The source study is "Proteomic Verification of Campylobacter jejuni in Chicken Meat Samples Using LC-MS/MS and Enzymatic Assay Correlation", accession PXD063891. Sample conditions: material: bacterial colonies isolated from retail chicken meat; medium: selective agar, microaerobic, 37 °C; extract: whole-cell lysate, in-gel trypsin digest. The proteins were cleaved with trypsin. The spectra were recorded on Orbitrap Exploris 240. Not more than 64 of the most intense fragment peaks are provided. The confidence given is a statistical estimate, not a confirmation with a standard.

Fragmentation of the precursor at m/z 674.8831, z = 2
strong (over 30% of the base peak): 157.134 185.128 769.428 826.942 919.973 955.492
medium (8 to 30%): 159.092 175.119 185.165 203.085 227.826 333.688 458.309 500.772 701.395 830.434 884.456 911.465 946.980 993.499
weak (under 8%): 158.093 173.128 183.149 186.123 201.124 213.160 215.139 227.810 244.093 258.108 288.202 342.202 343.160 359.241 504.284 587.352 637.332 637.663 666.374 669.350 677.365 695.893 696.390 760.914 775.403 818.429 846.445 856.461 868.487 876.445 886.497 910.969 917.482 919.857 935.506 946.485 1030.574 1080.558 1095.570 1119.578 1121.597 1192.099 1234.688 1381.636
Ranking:
1) VIELIDAYRTR, probability 90%
Modifications: none
Molecular formula: C60H101N17O18
Calculated mass: 1347.7510 Da
Matched intensity: 8%
Bond coverage: 4 of 10
Observed mass: 1347.752 Da
Residues whose order the peaks leave open: V1-I2, L4-D6, A7-T10
Explained peaks:
m/z 158.093: y1-NH3
m/z 175.119: y1
m/z 185.165: a2
m/z 213.160: b2
m/z 333.688: y5++
m/z 342.202: b3
m/z 504.284: y8++
m/z 666.374: y5
m/z 1119.578: y9-NH3